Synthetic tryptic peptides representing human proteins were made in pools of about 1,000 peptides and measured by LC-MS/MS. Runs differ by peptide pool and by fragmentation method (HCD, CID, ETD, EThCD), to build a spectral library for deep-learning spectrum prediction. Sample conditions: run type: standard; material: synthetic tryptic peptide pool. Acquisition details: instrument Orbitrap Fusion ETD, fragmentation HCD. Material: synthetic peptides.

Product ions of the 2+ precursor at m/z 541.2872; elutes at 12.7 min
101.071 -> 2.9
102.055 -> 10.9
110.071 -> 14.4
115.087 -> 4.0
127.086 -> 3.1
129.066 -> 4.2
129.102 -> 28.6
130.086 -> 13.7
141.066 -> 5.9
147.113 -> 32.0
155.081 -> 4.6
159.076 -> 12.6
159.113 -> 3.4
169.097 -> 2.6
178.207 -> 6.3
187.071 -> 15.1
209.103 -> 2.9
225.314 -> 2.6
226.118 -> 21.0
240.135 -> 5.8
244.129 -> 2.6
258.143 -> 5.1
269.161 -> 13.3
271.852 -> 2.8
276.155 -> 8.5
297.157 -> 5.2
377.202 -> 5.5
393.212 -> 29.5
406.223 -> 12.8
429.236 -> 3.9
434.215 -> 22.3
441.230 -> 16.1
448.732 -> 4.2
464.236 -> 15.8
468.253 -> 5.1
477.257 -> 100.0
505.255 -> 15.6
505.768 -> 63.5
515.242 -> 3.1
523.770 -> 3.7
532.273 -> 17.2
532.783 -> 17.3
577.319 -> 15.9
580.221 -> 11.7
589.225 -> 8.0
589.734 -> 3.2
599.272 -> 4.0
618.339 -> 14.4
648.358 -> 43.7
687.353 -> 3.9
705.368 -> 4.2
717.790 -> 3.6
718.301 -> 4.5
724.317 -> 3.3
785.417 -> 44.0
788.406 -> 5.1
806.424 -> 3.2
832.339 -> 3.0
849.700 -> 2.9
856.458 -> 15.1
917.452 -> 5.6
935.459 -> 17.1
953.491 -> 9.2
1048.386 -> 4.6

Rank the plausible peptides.
PAQHAISTEK (0.99)

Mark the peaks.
{"147.113": "y1", "276.155": "y2", "377.202": "y3", "464.236": "y4", "577.319": "y5", "648.358": "y6", "785.417": "y7", "393.212": "y7++", "169.097": "b2", "297.157": "b3", "434.215": "b4", "505.255": "b5", "618.339": "b6", "705.368": "b7", "806.424": "b8", "935.459": "b9", "129.102": "y1-H2O", "130.086": "y1-NH3", "258.143": "y2-H2O", "448.732": "y8-NH3++", "687.353": "b7-H2O", "788.406": "b8-H2O", "917.452": "b9-H2O", "269.161": "a3", "406.223": "a4", "477.257": "a5", "209.103": "int(HA)", "101.071": "imm Q", "102.055": "imm E", "110.071": "imm H"}

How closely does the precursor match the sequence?
Calculation gives m/z 541.2855, hence an error of +3.2 ppm.

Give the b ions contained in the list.
b2, b3, b4, b5, b6, b7, b8 and b9.

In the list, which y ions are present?
y1, y2, y3, y4, y5, y6 and y7.